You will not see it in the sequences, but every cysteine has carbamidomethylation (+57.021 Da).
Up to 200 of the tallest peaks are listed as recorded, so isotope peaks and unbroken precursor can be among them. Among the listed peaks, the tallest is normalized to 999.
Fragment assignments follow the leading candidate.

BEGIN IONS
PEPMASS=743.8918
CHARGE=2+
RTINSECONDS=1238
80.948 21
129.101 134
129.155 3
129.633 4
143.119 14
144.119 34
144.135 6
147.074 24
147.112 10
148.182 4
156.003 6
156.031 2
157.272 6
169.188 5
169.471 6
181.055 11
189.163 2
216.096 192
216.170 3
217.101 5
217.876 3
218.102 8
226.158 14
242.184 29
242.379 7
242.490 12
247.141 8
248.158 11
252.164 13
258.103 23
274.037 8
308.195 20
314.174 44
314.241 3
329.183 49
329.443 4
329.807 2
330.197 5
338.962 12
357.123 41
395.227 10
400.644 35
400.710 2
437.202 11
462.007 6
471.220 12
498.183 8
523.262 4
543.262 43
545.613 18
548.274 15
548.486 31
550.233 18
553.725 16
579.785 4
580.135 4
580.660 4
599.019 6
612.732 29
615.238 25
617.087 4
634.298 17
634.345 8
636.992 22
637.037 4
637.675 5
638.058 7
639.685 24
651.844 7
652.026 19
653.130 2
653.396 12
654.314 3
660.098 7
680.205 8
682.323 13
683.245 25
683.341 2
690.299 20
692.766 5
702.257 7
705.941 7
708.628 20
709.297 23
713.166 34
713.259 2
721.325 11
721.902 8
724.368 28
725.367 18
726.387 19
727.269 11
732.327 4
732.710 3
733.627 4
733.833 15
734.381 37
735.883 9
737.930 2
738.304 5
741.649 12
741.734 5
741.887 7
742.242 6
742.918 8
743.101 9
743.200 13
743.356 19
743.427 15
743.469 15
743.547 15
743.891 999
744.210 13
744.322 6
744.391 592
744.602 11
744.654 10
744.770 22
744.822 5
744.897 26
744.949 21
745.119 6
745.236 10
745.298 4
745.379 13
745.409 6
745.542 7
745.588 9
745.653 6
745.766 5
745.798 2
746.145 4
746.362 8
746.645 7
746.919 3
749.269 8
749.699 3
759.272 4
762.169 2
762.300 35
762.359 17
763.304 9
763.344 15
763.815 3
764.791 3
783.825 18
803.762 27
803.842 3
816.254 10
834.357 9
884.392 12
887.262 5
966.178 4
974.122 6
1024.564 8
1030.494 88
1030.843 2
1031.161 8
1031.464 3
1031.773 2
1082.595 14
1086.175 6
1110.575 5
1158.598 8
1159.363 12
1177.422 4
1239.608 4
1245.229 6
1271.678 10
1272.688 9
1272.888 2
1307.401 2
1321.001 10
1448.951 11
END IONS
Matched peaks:
129.101: y1-H2O
147.112: y1
216.096: b2
217.101: b2 iso1
248.158: y2
329.183: b3
634.298: y5
653.396: b6
743.891: prec²⁺
744.391: prec²⁺ iso1
763.344: y6
1030.494: y9
1110.575: b10
1158.598: y10
1239.608: b11
1271.678: y11
1272.688: y11 iso1
ID: SQLKPVAEEQETK, 99%
Modifications: none; Matched intensity: 55%; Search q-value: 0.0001; Protein's organism: Haloferax mediterranei; Measured neutral mass: 1485.769 Da

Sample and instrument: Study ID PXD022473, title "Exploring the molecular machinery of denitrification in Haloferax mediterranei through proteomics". The origin of the sample is Haloferax mediterranei ATCC 33500. Conditions of this sample: strain: R-4 (ATCC 33500); material: membrane fraction (detergent micelles); genotype: wild type; treatment: anaerobic with 50 mM nitrate (denitrifying); time: 6 days anaerobic incubation; medium: 20% salt water with 0.5% yeast extract; extract: Triton X-100 solubilised membrane proteins; method: reversed-phase peptide LC, positive ESI QTOF, Auto MS/MS. The digest was prepared with trypsin. The technique used to fragment the peptides was CID.